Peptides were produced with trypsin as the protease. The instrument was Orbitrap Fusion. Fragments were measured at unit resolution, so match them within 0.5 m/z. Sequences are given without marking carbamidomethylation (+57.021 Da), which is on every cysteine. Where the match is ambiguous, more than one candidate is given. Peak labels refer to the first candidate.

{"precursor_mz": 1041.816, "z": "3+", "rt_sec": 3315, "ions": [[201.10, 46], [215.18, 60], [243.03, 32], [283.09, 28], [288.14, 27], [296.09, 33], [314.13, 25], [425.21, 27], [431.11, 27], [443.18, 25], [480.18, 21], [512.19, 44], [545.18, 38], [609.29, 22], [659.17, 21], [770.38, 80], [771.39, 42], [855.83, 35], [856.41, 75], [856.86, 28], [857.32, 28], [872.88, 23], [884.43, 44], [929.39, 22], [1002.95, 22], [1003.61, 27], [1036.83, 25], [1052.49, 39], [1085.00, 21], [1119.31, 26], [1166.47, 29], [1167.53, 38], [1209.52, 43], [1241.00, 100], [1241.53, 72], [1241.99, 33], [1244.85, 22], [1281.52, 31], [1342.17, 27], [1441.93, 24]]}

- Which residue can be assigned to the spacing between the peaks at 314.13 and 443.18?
  The match is glutamate (E): gap 129.05, residue mass 129.04.

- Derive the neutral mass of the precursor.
  Taking the proton mass 1.00728 off the m/z and then multiplying by 3 gives 3122.426 Da.

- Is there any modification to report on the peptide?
  Yes, the peptide carries oxidation on M12.

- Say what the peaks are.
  {"y3": 431.11, "y6": 770.38, "y7": 884.43, "y9": 1052.49, "y10": 1166.47, "y11": 1281.52, "y15(2+)": 856.41, "y16(2+)": 929.39, "y17(2+)": 1002.95, "y21(2+)": 1241.00, "b2": 243.03, "b3": 314.13, "b4": 443.18, "b10": 1119.31, "b18(2+)": 1036.83, "b3-18": 296.09, "b4-18": 425.21, "b5-18": 512.19, "a2": 215.18, "y6 iso1": 771.39}

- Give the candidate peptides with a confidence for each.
  EIAESNPSQYFM(ox)PGQFDNPANPEIHFK - 99%